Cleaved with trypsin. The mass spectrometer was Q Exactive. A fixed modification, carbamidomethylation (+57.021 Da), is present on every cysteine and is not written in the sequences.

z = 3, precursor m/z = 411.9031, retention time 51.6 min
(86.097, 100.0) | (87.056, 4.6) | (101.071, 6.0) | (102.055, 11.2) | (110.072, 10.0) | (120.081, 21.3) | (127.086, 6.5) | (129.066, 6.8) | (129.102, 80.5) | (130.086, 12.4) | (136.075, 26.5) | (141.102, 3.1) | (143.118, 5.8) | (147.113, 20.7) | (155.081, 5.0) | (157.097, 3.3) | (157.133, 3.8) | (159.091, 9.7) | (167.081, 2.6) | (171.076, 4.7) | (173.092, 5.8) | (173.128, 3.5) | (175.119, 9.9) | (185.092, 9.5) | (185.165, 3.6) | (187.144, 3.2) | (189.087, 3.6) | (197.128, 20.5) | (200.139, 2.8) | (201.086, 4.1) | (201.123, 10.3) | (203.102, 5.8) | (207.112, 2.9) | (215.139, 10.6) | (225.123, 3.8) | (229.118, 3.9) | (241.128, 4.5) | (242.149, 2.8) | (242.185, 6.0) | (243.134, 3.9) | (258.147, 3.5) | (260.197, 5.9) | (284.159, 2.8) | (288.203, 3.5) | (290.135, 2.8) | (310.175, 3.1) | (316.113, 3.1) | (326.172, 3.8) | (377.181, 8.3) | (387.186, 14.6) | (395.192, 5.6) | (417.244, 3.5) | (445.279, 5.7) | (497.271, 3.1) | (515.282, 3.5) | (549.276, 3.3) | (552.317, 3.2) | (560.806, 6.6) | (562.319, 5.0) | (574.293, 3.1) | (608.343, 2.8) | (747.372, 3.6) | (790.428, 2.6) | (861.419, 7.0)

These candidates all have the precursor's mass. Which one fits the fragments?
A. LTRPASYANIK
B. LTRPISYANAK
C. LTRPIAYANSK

Choice A, LTRPASYANIK.

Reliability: 99%
Peaks accounted for:
y1: 147.113
y2: 260.197
y4: 445.279
y5: 608.343
y10++: 560.806
b2: 215.139
y1-H2O: 129.102
y1-NH3: 130.086
y2-H2O: 242.185
b2-H2O: 197.128
a2: 187.144
Imm-L/I: 86.097
Imm-N: 87.056
Imm-Y: 136.075